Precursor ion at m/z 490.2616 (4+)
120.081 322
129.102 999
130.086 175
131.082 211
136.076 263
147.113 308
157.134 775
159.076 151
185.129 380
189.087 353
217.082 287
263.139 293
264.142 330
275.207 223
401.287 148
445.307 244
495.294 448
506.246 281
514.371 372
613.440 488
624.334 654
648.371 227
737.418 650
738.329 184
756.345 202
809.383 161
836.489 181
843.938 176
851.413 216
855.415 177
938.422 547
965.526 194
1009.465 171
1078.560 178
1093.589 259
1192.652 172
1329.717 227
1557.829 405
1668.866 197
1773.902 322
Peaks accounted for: {"129.102": "y1-H2O", "157.134": "a2", "624.334": "y5", "737.418": "y6", "495.294": "y4", "1557.829": "y13", "185.129": "b2", "189.087": "internal SE-CO", "1773.902": "y15", "147.113": "y1", "217.082": "internal SE", "136.076": "imm(Y)", "1093.589": "y9", "1329.717": "y11", "275.207": "y2", "131.082": "internal AS-CO", "1668.866": "y14-H2O", "965.526": "y8", "836.489": "y7", "843.938": "y14++", "130.086": "y1-NH3", "1192.652": "y10", "159.076": "internal AS"}
Interpretation: LASELDHVQEVLEGYKK [99%]
Mods: none
Molecular formula: C87H140N22O29
Theoretical neutral mass: 1957.0157 Da
Share of listed intensity explained: 64%
Cleavages seen: 13 of 16
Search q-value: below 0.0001
Precursor neutral mass: 1957.017 Da
Looks chimeric with: RHPDYSVVLLLR [z=3] - y3 401.287, b4 506.246, y4 514.371, y5 613.440, b6 756.345, b7 855.415

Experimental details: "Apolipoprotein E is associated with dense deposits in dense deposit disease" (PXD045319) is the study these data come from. Organism: Homo sapiens. Recorded for this sample: material: laser-microdissected glomeruli (FFPE kidney biopsy). Digestion was done with trypsin.